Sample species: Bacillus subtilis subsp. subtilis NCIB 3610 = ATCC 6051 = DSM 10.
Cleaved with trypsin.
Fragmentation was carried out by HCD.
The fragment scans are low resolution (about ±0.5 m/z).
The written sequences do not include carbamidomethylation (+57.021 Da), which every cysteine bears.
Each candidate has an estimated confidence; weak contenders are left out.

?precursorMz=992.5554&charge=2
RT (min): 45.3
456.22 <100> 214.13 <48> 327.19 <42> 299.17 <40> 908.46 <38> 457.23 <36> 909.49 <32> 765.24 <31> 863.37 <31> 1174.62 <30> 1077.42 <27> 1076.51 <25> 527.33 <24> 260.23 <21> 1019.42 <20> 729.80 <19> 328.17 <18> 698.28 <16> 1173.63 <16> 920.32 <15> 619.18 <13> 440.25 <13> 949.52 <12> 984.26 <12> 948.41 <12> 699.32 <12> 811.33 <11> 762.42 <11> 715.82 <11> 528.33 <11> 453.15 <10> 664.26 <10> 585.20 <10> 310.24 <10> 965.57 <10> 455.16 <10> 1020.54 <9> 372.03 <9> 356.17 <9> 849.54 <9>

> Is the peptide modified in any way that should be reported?
The answer is no.

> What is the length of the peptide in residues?
18 residues in total.

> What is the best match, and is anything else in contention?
{"AAAIIEELHQPFHAPVIK": 0.99}

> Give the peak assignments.
- b3, 214.13
- y2, 260.23
- a4, 299.17
- b4, 327.19
- b5, 440.25
- y4, 456.22
- y4 iso1, 457.23
- y5, 527.33
- y5 iso1, 528.33
- y6, 664.26
- b7, 698.28
- b8 or y7, 811.33
- y8, 908.46
- b9, 948.41
- b10, 1076.51
- y10 or b11, 1173.63

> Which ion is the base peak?
The peak at m/z 456.22 is y4: the last 4 residues (PVIK), charge 1+.